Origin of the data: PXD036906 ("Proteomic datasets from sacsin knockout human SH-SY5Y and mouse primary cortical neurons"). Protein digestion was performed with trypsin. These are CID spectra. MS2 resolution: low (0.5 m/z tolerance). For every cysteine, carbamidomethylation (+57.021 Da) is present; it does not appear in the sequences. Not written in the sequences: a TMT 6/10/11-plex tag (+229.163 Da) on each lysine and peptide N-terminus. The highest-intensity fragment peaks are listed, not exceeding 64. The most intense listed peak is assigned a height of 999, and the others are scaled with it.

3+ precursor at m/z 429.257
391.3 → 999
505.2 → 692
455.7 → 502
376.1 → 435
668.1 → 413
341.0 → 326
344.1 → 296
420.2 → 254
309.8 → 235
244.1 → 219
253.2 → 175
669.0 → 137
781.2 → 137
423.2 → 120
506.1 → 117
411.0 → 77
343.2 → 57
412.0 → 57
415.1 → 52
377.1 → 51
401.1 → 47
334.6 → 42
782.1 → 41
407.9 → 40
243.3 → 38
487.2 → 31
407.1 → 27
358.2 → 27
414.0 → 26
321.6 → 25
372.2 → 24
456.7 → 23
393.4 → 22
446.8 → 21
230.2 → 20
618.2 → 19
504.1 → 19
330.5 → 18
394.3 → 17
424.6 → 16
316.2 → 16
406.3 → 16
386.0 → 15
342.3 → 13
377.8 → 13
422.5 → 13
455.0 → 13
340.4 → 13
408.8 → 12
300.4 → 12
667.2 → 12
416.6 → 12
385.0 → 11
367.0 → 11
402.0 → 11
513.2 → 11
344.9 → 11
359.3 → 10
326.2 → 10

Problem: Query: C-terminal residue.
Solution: Lysine (K).

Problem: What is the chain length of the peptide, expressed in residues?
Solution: The peptide has 7 residues.

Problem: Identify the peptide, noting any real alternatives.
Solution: {"FAGYIEK": "99%"}

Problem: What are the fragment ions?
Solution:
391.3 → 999 [y4++ or b5++]
505.2 → 692 [y2 or b3]
455.7 → 502 [b6++]
376.1 → 435 [y1]
668.1 → 413 [b4]
341.0 → 326 [unknown]
344.1 → 296 [unknown]
420.2 → 254 [a2 or y5++]
309.8 → 235 [y3++]
244.1 → 219 [unknown]
253.2 → 175 [y2++ or b3++]
669.0 → 137 [b4 iso1]
781.2 → 137 [y4 or b5]
423.2 → 120 [precursor-H2O+++]
506.1 → 117 [unknown]
411.0 → 77 [unknown]
343.2 → 57 [unknown]
412.0 → 57 [unknown]
415.1 → 52 [unknown]
377.1 → 51 [b1]
401.1 → 47 [unknown]
334.6 → 42 [b4++]
782.1 → 41 [unknown]
407.9 → 40 [unknown]
243.3 → 38 [unknown]
487.2 → 31 [unknown]
407.1 → 27 [unknown]
358.2 → 27 [unknown]
414.0 → 26 [unknown]
321.6 → 25 [unknown]
372.2 → 24 [unknown]
456.7 → 23 [unknown]
393.4 → 22 [unknown]
446.8 → 21 [unknown]
230.2 → 20 [unknown]
618.2 → 19 [unknown]
504.1 → 19 [unknown]
330.5 → 18 [unknown]
394.3 → 17 [unknown]
424.6 → 16 [unknown]
316.2 → 16 [unknown]
406.3 → 16 [unknown]
386.0 → 15 [unknown]
342.3 → 13 [unknown]
377.8 → 13 [unknown]
422.5 → 13 [unknown]
455.0 → 13 [unknown]
340.4 → 13 [unknown]
408.8 → 12 [unknown]
300.4 → 12 [unknown]
667.2 → 12 [unknown]
416.6 → 12 [unknown]
385.0 → 11 [unknown]
367.0 → 11 [unknown]
402.0 → 11 [unknown]
513.2 → 11 [unknown]
344.9 → 11 [unknown]
359.3 → 10 [unknown]
326.2 → 10 [unknown]

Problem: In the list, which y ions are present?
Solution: y1 and y3.

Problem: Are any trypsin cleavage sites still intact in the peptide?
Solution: No.

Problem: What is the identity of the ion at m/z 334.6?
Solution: m/z 334.6 represents b4++, namely the first 4 residues (FAGY), charge 2+.

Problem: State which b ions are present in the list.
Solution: b1, b4 and b6.